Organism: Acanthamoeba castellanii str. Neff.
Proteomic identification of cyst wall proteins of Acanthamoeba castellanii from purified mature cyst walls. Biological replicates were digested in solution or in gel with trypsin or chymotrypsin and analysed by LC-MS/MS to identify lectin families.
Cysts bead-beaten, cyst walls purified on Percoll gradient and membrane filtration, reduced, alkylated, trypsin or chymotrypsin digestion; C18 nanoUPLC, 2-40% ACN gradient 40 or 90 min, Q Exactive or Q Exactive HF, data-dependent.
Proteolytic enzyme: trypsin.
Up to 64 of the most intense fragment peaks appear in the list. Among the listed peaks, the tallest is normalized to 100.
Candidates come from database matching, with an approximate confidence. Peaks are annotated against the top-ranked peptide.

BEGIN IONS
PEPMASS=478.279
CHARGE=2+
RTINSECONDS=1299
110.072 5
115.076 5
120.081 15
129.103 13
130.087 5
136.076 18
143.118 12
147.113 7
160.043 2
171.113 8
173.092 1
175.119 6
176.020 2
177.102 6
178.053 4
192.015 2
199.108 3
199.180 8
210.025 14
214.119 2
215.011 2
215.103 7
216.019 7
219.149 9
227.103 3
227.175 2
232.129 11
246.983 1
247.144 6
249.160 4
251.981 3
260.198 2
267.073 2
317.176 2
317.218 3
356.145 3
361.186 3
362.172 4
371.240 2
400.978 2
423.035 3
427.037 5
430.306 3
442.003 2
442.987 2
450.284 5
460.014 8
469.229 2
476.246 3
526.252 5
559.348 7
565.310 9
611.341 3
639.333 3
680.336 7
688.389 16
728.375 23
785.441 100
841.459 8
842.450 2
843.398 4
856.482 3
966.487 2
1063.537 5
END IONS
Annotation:
y1 +K: 147.113
y2 +I: 260.198
y3 +G: 317.218
y4 +L: 430.306
y5 +E: 559.348
y6 +E: 688.389
y7 +P: 785.441
y8 +A: 856.482
b2 +VA: 171.113
b5 +PEE: 526.252
b6 +L: 639.333
y1-H2O: 129.103
y1-NH3: 130.087
a2: 143.118
a6: 611.341
int. PEE: 356.145
int. PEEL: 469.229
Best match: VAPEELGIK
Posterior probability: 0.99
Could also be: none
Formula: C43H74N10O14
Explained intensity: 44%
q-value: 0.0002